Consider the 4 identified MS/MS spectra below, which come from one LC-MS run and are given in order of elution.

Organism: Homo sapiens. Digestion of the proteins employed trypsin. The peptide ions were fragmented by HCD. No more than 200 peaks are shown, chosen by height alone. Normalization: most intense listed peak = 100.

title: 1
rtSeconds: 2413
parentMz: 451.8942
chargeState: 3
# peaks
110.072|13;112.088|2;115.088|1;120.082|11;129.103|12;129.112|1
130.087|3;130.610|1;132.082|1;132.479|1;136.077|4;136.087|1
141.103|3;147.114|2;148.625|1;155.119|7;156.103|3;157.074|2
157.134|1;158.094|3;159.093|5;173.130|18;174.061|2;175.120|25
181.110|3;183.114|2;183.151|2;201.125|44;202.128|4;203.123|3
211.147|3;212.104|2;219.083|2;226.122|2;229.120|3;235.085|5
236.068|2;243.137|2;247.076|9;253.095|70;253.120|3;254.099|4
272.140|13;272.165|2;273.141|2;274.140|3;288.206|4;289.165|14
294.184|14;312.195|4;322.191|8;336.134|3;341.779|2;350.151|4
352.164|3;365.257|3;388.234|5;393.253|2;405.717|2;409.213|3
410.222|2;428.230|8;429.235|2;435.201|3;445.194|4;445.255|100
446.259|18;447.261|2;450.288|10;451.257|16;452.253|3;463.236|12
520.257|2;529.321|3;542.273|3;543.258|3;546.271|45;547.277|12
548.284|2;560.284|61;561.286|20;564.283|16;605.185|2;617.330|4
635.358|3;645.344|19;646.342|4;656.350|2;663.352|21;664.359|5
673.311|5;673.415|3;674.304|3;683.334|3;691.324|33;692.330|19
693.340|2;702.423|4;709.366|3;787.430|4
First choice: HDPLTVMDGVNR
Assignment confidence: very strong
PTMs: none
Order taken from the database: H1-D2
Fragment annotation: 110.072 immonium H, 112.088 immonium R-NH3, 158.094 y1-NH3, 173.130 internal TV-CO, 175.120 y1, 183.114 internal TV-H2O, 183.151 internal PL-CO, 201.125 internal TV, 202.128 internal TV M+1, 211.147 internal PL, 219.083 internal MD-CO, 235.085 b2-H2O, 247.076 internal MD, 253.095 b2, 254.099 b2 M+1, 272.140 y2-NH3, 273.141 y2-NH3 M+1, 289.165 y2, 294.184 internal PLT-H2O, 312.195 internal PLT, 350.151 b3, 388.234 y3, 428.230 y4-NH3, 429.235 y4-NH3 M+1, 445.255 y4, 446.259 y4 M+1, 447.261 y4 M+2, 463.236 b4, 542.273 y5-H2O, 543.258 y5-NH3, 546.271 b5-H2O, 547.277 b5-H2O M+1, 548.284 b5-H2O M+2, 560.284 y5, 561.286 y5 M+1, 564.283 b5, 635.358 a6, 645.344 b6-H2O, 646.342 b6-H2O M+1, 663.352 b6, 664.359 b6 M+1, 673.311 y6-H2O, 674.304 y6-NH3, 691.324 y6, 692.330 y6 M+1, 693.340 y6 M+2

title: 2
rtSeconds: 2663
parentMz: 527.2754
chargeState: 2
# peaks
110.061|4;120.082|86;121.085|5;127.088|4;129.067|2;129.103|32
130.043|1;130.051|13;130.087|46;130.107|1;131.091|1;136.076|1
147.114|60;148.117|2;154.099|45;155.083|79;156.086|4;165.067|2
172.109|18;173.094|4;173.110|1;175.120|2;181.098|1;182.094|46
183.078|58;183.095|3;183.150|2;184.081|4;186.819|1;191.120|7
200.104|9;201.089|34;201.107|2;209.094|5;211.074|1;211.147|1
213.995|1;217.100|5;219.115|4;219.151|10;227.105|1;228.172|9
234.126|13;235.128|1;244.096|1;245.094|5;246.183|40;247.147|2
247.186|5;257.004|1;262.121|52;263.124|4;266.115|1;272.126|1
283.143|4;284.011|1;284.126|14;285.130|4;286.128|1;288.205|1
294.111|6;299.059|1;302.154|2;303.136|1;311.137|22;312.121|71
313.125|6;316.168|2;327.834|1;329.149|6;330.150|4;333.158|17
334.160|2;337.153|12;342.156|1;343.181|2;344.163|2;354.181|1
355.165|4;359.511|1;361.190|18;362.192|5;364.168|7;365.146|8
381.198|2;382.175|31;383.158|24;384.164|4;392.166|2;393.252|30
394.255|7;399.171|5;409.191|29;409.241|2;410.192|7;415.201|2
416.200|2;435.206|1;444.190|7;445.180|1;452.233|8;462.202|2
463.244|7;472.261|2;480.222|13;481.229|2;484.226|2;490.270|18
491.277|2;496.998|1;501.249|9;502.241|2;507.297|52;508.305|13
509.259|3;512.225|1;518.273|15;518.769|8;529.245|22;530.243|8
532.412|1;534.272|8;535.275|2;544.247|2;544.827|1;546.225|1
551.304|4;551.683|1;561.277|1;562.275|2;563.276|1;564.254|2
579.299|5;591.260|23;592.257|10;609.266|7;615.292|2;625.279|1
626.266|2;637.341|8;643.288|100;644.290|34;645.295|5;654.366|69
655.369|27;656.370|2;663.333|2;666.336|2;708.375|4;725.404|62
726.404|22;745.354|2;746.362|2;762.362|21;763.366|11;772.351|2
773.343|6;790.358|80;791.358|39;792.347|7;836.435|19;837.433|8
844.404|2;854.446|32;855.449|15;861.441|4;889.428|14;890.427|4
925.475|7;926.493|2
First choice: QAQ[Deamidated]AFNFVK
Assignment confidence: very strong
PTMs: deamidation on Q3
Order taken from the database: none
Fragment annotation: 120.082 immonium F, 121.085 immonium F M+1, 129.103 y1-H2O, 130.087 y1-NH3, 131.091 y1-NH3 M+1, 147.114 y1, 148.117 y1 M+1, 172.109 a2, 173.094 internal AQ[Deamidated]-CO, 182.094 b2-H2O, 183.078 b2-NH3, 184.081 b2-NH3 M+1, 191.120 internal AF-CO, 200.104 b2, 201.089 internal AQ[Deamidated], 201.107 b2 M+1, 219.115 internal AF, 219.151 internal FV-CO, 228.172 y2-H2O, 234.126 internal FN-CO, 235.128 internal FN-CO M+1, 246.183 y2, 247.147 internal FV, 247.186 y2 M+1, 262.121 internal FN, 263.124 internal FN M+1, 272.126 internal AQ[Deamidated]A, 311.137 b3-H2O, 312.121 b3-NH3, 313.125 b3-NH3 M+1, 329.149 b3, 333.158 internal AFN, 334.160 internal AFN M+1, 361.190 internal NFV, 362.192 internal NFV M+1, 382.175 b4-H2O, 383.158 b4-NH3, 384.164 b4-NH3 M+1, 393.252 y3, 394.255 y3 M+1, 409.191 internal FNF, 410.192 internal FNF M+1, 462.202 internal Q[Deamidated]AFN, 463.244 y8^2, 490.270 y4-NH3, 491.277 y4-NH3 M+1, 507.297 y4, 508.305 y4 M+1, 518.273 precursor-H2O^2, 529.245 b5-H2O, 637.341 y5-NH3, 643.288 b6-H2O, 644.290 b6-H2O M+1, 645.295 b6-H2O M+2, 654.366 y5, 655.369 y5 M+1, 656.370 y5 M+2, 708.375 y6-NH3, 725.404 y6, 726.404 y6 M+1, 790.358 b7-H2O, 791.358 b7-H2O M+1, 854.446 y7, 855.449 y7 M+1, 889.428 b8-H2O, 890.427 b8-H2O M+1

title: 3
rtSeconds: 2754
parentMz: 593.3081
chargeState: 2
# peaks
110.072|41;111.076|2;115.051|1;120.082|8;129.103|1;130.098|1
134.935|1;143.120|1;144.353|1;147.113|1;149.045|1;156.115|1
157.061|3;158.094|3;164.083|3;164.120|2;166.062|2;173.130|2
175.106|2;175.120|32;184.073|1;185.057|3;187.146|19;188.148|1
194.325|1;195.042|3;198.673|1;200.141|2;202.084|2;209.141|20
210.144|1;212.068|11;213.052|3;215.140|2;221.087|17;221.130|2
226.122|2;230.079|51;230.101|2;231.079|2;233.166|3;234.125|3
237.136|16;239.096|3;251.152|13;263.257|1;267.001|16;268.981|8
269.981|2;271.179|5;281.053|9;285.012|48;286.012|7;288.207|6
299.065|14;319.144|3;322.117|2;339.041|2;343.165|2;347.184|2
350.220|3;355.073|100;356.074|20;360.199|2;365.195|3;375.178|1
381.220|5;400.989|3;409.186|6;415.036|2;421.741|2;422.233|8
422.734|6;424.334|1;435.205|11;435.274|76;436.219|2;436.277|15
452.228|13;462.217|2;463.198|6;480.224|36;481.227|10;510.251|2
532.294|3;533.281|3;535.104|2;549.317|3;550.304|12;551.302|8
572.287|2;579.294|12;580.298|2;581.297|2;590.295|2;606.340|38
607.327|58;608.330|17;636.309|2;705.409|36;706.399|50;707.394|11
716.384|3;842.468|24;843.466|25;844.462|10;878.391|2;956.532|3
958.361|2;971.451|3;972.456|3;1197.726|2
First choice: DNIHVGN[Deamidated]FLR
Assignment confidence: very strong
PTMs: deamidation on N7
Order taken from the database: D1-N2
Fragment annotation: 110.072 immonium H, 111.076 immonium H M+1, 120.082 immonium F, 158.094 y1-NH3, 175.120 y1, 202.084 a2, 209.141 internal HV-CO, 210.144 internal HV-CO M+1, 212.068 b2-H2O, 213.052 b2-NH3, 230.079 b2, 231.079 b2 M+1, 237.136 internal HV, 251.152 internal IH, 271.179 y2-NH3, 288.207 y2, 343.165 b3, 350.220 internal IHV, 365.195 internal NIH, 409.186 internal HVGN[Deamidated], 422.233 y7^2, 422.734 y7^2 M+1, 435.274 y3, 436.277 y3 M+1, 452.228 a4, 462.217 b4-H2O, 463.198 b4-NH3, 480.224 b4, 481.227 b4 M+1, 532.294 y4-H2O, 533.281 y4-NH3, 550.304 y4, 551.302 a5, 579.294 b5, 580.298 b5 M+1, 590.295 y5-NH3, 607.327 y5, 608.330 y5 M+1, 636.309 b6, 706.399 y6, 843.466 y7, 844.462 y7 M+1, 956.532 y8

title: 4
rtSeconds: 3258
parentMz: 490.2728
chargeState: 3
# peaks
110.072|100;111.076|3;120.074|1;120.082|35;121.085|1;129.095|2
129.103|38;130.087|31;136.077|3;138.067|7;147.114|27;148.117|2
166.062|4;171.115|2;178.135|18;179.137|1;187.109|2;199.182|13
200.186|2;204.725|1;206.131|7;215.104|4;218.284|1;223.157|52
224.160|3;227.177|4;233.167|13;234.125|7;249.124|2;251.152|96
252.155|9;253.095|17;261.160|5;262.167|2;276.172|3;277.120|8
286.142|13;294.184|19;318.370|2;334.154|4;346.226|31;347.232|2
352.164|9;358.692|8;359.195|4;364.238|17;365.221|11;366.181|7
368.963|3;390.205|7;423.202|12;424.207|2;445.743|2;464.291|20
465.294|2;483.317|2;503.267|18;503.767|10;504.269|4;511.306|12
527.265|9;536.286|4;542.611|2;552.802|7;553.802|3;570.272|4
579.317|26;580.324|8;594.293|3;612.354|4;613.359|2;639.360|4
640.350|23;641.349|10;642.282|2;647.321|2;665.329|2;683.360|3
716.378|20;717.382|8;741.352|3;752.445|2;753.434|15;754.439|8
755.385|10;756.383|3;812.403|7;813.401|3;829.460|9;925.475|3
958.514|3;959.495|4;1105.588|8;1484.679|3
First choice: HLIFQ[Deamidated]LHDVAFK
Assignment confidence: very strong
PTMs: deamidation on Q5
Order taken from the database: H1-L2
Fragment annotation: 110.072 immonium H, 111.076 immonium H M+1, 120.082 immonium F, 121.085 immonium F M+1, 129.103 y1-H2O, 130.087 y1-NH3, 147.114 y1, 148.117 y1 M+1, 171.115 internal VA, 187.109 internal DV-CO, 199.182 internal LI-CO, 200.186 internal LI-CO M+1, 215.104 internal DV, 223.157 a2, 224.160 a2 M+1, 227.177 internal LI, 233.167 internal IF-CO, 249.124 internal FQ[Deamidated]-CO, 251.152 b2, 252.155 b2 M+1, 253.095 internal HD, 261.160 internal IF, 276.172 y2-H2O, 277.120 internal FQ[Deamidated], 286.142 internal DVA, 294.184 y2, 346.226 b3-H2O, 347.232 b3-H2O M+1, 352.164 internal HDV, 358.692 y6^2, 359.195 y6^2 M+1, 364.238 b3, 365.221 y3, 366.181 internal LHD, 390.205 internal IFQ[Deamidated], 423.202 internal HDVA, 424.207 internal HDVA M+1, 464.291 y4, 465.294 y4 M+1, 503.267 b8^2, 503.767 b8^2 M+1, 504.269 b8^2 M+2, 511.306 b4, 527.265 internal FQ[Deamidated]LH, 552.802 b9^2, 579.317 y5, 580.324 y5 M+1, 612.354 a5, 613.359 a5 M+1, 640.350 b5, 641.349 b5 M+1, 716.378 y6, 717.382 y6 M+1, 753.434 b6, 754.439 b6 M+1, 829.460 y7, 958.514 y8